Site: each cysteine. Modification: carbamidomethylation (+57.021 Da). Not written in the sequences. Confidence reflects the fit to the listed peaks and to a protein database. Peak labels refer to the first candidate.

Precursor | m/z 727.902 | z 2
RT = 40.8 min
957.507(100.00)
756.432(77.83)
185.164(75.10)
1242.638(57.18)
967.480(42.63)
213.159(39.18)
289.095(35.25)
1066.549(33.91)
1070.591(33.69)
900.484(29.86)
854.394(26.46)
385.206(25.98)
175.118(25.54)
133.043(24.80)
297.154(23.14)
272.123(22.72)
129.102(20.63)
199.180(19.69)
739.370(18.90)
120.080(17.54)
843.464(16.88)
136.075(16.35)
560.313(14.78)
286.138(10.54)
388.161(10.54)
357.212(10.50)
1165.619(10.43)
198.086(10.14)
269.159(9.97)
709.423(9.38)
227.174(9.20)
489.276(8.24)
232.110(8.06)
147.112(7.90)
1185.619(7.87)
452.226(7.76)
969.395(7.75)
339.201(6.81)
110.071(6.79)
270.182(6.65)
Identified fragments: y1 +R = 175.118, y5 = 489.276, y6 +A = 560.313, y8 +PV = 756.432, y9 +S = 843.464, y10 +G = 900.484, y11 +G = 957.507, y12 +L = 1070.591, y13 +D = 1185.619, y14 +G = 1242.638, b2 +IV = 213.159, b3 +G = 270.182, b4 +D = 385.206, a2 = 185.164, a4 = 357.212, internal VGD = 272.123, internal GDL = 286.138, internal PVAA = 339.201
What it could be:
  IVGDLGGSPVAAAATR, near certain
Modifications: none
Chemical formula: C62H107N19O21
Calculated monoisotopic mass: 1453.7889 Da
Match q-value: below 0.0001
Protein match: Tyrosinase copper-binding domain-containing protein (PTTT1_LOCUS30588, A0A8J9S7Y1)
Protein positions: 155-170
Order not shown by the fragments: I1-V2, P9-V10, A12-T15

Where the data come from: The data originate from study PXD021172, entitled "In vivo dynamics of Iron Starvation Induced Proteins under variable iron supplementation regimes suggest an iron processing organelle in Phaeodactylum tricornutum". The sample was taken from Phaeodactylum tricornutum. The sample: material: cells. The proteins had been digested by trypsin. Mass spectrometer: Q Exactive Plus.